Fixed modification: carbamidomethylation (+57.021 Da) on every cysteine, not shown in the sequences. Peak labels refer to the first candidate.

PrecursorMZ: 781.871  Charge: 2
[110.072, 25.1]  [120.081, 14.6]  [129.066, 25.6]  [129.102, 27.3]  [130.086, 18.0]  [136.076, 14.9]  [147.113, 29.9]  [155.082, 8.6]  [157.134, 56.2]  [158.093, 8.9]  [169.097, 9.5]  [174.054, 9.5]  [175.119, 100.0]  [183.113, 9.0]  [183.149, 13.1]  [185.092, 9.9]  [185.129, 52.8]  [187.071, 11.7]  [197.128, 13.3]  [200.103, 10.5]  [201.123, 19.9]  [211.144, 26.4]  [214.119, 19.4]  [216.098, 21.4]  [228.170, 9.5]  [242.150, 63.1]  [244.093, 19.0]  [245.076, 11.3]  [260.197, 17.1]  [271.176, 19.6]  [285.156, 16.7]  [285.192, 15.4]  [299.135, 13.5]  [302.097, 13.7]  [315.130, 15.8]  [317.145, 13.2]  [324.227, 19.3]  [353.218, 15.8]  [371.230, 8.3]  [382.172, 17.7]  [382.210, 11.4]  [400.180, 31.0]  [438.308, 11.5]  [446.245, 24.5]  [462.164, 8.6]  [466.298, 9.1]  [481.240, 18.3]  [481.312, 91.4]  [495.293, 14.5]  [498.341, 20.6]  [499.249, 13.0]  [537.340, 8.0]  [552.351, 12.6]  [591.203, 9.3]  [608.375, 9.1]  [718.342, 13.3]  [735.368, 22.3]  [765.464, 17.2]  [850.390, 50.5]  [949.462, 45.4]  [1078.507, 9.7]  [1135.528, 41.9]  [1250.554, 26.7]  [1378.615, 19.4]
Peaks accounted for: {"147.113": "y1 +K", "260.197": "y2 +L", "735.368": "y5 +W[+31.9898]QE", "850.390": "y6 +D", "949.462": "y7 +V", "1078.507": "y8 +E", "1135.528": "y9 +G", "1250.554": "y10 +D", "1378.615": "y12 +GA", "185.129": "b2 +LA", "242.150": "b3 +G", "129.102": "y1-H2O", "130.086": "y1-NH3", "371.230": "y3-H2O", "718.342": "y5-NH3", "157.134": "a2", "200.103": "internal AGA", "244.093": "internal GAD", "302.097": "internal DGE", "315.130": "internal AGAD", "462.164": "internal DW[+31.9898]Q", "591.203": "internal DW[+31.9898]QE"}
Peptide matches:
1. LAGADGEVDW[+31.9898]QELK - 90%
Molecular formula: C67H103N17O26
Monoisotopic mass: 1561.7260 Da
Backbone bonds with an ion: 10 of 13
Neutral mass: 1561.727 Da

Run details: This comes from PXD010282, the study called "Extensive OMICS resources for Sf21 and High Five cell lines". Organisms in this study: Spodoptera frugiperda and Trichoplusia ni. Sample conditions: strain: Sf21; material: cells; extract: tryptic peptides, high pH reversed-phase prefractionated; method: MaxQuant Andromeda peak list, HCD FTMS. Protein digestion was performed with trypsin. Charge deconvolution was applied to those fragments whose charge was readable.